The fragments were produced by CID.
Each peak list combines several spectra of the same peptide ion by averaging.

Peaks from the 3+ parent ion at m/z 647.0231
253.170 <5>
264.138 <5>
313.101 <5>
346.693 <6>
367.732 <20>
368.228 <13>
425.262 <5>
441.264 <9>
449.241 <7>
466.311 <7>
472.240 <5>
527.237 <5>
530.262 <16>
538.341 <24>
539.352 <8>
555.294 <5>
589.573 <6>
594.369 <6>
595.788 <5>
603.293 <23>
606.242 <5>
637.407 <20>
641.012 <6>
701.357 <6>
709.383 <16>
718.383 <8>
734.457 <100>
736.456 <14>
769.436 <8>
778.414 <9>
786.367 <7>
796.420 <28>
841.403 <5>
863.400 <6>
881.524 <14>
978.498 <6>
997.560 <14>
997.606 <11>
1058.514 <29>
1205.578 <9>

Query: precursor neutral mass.
With 1.00728 as the proton mass, (m/z − 1.00728) × 3 = 1938.047 Da.

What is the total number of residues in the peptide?
Length: 16 residues.

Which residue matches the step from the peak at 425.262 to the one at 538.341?
They sit 113.079 apart, and that matches leucine or isoleucine (L/I) (residue mass 113.084).

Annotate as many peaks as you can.
425.262 -> y_3, 538.341 -> y_4, 637.407 -> y_5, 734.457 -> y_6, 367.732 -> y_6²⁺, 881.524 -> y_7, 441.264 -> y_7²⁺, 466.311 -> b_4, 594.369 -> b_5, 709.383 -> b_6, 796.420 -> b_7, 472.240 -> b_8²⁺, 1058.514 -> b_9, 1205.578 -> b_10, 603.293 -> b_10²⁺, 701.357 -> b_12²⁺, 778.414 -> b_7-H2O, 641.012 -> prec-H2O³⁺, 527.237 -> int. PVQDS, 368.228 -> y_6²⁺ iso1, 539.352 -> y_4 iso1

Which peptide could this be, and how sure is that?
LRPVQDSFDFPVLHLR (confidence 99%)